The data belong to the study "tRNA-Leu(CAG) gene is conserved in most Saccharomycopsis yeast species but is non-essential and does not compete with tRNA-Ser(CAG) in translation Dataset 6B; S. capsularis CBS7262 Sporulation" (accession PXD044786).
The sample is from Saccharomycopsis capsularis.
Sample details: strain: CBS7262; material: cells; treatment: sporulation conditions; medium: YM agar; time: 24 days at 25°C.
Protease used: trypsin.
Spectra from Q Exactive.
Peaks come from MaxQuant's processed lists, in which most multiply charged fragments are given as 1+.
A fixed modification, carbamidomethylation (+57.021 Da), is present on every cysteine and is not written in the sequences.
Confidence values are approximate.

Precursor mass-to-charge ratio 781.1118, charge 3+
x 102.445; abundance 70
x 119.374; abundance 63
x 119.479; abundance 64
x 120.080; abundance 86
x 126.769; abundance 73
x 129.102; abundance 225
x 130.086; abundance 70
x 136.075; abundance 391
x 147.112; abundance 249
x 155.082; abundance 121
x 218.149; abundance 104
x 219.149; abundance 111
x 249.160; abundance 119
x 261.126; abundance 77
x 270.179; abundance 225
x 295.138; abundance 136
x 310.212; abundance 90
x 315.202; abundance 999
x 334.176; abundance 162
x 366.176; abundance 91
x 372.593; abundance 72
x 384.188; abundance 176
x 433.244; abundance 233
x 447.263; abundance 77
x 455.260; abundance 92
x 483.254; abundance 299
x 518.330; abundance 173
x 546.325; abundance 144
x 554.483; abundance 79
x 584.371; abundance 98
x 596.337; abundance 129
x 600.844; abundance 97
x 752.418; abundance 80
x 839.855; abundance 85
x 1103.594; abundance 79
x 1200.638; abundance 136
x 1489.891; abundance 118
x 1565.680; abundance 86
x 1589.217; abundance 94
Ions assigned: 129.102 -> a2 | 130.086 -> y1-NH3 | 136.075 -> imm Y | 147.112 -> y1 | 155.082 -> internal PG | 218.149 -> y2 | 261.126 -> internal LM(+15.99) | 270.179 -> b3 | 310.212 -> internal VLP | 315.202 -> y3 | 334.176 -> internal GLY | 384.188 -> internal PGGTA | 433.244 -> b4 | 483.254 -> internal PGGTAV | 518.330 -> a5 | 546.325 -> b5 | 584.371 -> y6 | 600.844 -> y12²⁺ | 1103.594 -> y11
Possible identities: {"VGLYIPGGTAVLPSTALM(+15.99)LGVPAK": 0.90}
PTMs: oxidation on M18 | Elemental formula: C108H181N25O30S | Precursor error: +0.4 ppm | Matched intensity: 68% | Backbone bonds with an ion: 9 of 23 | Observed mass: 2340.314 Da | Order not fixed by the main ion series: V1-L3, P6-L12, S14-M18, L19-V21